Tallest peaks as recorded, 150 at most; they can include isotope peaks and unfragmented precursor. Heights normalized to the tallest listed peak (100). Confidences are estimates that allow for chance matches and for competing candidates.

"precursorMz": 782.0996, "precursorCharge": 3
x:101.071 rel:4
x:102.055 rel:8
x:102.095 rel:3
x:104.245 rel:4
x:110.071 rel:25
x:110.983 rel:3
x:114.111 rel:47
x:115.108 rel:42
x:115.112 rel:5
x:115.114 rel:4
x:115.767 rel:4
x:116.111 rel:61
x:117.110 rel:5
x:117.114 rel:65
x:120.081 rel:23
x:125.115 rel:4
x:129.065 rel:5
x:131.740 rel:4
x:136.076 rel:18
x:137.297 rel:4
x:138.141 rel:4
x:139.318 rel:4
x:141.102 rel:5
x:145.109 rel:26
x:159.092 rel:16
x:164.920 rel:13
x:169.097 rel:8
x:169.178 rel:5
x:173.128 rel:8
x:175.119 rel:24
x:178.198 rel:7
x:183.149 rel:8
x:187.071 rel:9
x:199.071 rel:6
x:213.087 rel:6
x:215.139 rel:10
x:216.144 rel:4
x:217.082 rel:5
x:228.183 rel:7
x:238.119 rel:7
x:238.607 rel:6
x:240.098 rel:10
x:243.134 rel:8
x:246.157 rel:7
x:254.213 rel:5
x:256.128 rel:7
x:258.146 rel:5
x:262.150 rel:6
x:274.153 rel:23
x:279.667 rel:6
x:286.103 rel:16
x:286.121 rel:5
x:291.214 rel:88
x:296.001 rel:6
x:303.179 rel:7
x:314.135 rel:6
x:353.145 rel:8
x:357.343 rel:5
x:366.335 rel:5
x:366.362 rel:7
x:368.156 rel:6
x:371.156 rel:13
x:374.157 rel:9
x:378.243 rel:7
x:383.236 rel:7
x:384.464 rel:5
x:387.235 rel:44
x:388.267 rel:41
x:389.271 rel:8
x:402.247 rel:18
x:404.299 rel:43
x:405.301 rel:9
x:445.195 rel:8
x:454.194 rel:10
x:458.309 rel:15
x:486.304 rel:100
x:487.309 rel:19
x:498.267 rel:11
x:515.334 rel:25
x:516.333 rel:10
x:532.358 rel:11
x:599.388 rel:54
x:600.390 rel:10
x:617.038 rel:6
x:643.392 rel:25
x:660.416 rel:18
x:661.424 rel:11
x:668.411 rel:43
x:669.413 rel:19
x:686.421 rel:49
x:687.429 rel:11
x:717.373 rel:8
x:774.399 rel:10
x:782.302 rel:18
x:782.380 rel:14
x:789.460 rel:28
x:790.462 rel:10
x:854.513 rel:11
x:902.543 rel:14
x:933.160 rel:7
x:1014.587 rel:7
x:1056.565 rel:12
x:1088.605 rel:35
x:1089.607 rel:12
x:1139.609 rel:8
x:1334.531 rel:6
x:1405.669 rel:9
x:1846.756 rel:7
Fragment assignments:
Imm-Q 101.071
Imm-E 102.055
reporter ion 114.111
reporter ion 115.108
reporter ion 115.112
reporter ion 115.114
reporter ion 116.111
reporter ion 117.110
reporter ion 117.114
int PA-28 141.102
tag ion 145.109
int PA 169.097
int GE 187.071
int DT-18 199.071
int EL-28 215.139
int DT 217.082
int SPA-18 238.119
int EL 243.134
a1 246.157
int SPA 256.128
int TVG 258.146
b1 274.153
y1 291.214
int PASD 371.156
b2 387.235
y2 404.299
y2 M+1 405.301
a3 458.309
b3 486.304
b3 M+1 487.309
y3-17 515.334
y3-17 M+1 516.333
y3 532.358
b4 599.388
b4 M+1 600.390
y4-17 643.392
y4 660.416
y4 M+1 661.424
b5-18 668.411
b5-18 M+1 669.413
b5 686.421
b5 M+1 687.429
y5 789.460
y5 M+1 790.462
b7 854.513
y6 902.543
b9 1056.565
y8 1088.605
y8 M+1 1089.607
b10-18 1139.609
Putative peptide: [iTRAQ4plex]-EIVISPASDTVGELEQQLK[iTRAQ4plex], probability 99%
PTMs: an iTRAQ 4-plex tag on the N-terminus and an iTRAQ 4-plex tag on K19; Elemental formula: C97[13C]6H174N24[15N]2O35; Theoretical neutral mass: 2343.2777 Da; Error: -0.3 ppm; Cleavages seen: 14 of 18; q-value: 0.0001; Observed mass: 2343.277 Da

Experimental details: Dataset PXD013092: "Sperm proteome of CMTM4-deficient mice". Biological source: Mus musculus. Sample details: material: sperm; itraq mix: Cmtm4 knockout and wild type. Digestion was done with trypsin. Acquisition was done on Q Exactive.